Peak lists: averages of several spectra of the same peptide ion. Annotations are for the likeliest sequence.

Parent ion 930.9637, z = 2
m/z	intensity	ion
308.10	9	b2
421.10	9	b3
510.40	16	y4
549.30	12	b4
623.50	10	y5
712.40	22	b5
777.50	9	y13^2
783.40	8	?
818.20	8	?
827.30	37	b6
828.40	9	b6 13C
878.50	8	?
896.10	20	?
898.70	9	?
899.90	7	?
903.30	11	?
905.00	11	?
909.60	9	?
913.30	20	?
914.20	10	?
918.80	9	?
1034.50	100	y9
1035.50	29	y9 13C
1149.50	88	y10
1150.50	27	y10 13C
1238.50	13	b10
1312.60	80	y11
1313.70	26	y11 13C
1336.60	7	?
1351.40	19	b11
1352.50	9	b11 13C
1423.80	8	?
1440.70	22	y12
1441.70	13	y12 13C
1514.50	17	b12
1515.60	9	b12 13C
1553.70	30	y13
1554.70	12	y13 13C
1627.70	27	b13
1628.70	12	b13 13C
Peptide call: FC(+57.02)LQYDPNSLLYISK
Reliability: confident
PTMs: carbamidomethylation on C2; Formula: C86H129N19O25S; Monoisotopic mass: 1859.9128 Da; Protein match: Serine O-succinyltransferase (cys2, Q10341); Taxon: Schizosaccharomyces pombe

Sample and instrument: Source species: Schizosaccharomyces pombe. Ions fragmented via CID. Fragment m/z values are accurate only to about 0.5.